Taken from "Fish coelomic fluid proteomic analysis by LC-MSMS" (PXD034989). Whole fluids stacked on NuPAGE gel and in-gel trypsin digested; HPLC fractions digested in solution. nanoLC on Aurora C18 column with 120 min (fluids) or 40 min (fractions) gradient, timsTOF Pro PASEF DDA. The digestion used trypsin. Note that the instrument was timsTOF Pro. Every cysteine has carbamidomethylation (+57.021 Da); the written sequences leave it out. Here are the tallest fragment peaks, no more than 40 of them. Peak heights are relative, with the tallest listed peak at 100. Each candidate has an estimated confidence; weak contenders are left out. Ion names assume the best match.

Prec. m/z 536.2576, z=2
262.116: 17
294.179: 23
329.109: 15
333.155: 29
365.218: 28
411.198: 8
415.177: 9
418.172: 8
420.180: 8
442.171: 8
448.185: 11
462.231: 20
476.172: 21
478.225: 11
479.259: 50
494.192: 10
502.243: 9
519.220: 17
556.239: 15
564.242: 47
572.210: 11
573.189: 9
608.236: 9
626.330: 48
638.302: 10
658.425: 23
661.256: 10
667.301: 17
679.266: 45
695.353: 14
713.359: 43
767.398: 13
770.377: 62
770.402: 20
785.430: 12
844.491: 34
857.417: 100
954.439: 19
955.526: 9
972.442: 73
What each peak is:
y8: 857.417
y9: 972.442
y7: 770.377
y4: 479.259
y5: 626.330
y6: 713.359
int(FNA): 333.155
y3: 365.218
y2: 294.179
y4-NH3: 462.231
y9-H2O: 954.439
int(FN): 262.116
y6-H2O: 695.353
Top hit: VDSGSFNAFK, probability 99%
Modified residues: none
Chemical formula: C48H70N12O16
Monoisotopic mass: 1070.5033 Da
Intensity explained: 56%
Cleavages seen: 8 of 9
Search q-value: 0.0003